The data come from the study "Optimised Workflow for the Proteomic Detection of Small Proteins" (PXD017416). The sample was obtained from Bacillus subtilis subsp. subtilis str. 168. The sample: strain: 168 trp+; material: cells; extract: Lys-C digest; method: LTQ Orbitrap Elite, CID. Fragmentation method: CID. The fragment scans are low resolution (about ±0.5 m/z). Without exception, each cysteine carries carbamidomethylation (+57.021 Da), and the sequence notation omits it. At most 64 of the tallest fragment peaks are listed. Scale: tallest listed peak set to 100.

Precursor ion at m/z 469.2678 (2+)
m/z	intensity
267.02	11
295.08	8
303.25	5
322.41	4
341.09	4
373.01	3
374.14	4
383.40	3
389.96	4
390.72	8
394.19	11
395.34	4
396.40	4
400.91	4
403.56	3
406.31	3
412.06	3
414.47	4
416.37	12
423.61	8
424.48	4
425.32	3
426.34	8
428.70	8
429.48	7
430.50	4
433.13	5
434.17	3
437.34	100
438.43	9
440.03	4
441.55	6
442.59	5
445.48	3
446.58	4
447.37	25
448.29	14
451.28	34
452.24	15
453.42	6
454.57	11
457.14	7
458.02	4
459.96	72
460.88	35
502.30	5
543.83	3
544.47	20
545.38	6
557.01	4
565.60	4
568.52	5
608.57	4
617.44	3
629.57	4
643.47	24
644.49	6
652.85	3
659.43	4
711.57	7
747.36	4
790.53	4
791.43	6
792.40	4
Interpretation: M[Oxidation]FVQLRK
Estimated confidence: high, 99%
Modifications: oxidation on M1
Chemical formula: C42H72N12O10S
Theoretical neutral mass: 936.5215 Da
Mass error: -0.5 ppm
Matched intensity: 30%
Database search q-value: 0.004
Protein match: Heme-degrading monooxygenase HmoA (hmoA, O31534)
Position in protein: 1-7
Annotated peaks:
parent-H2O++	459.96
y5	643.47
y4	544.47
y3	416.37
a2	267.02
b3	394.19
b2	295.08
y5 isotope	644.49
b6	791.43
y4 isotope	545.38
y2	303.25
y6	790.53
b3 isotope	395.34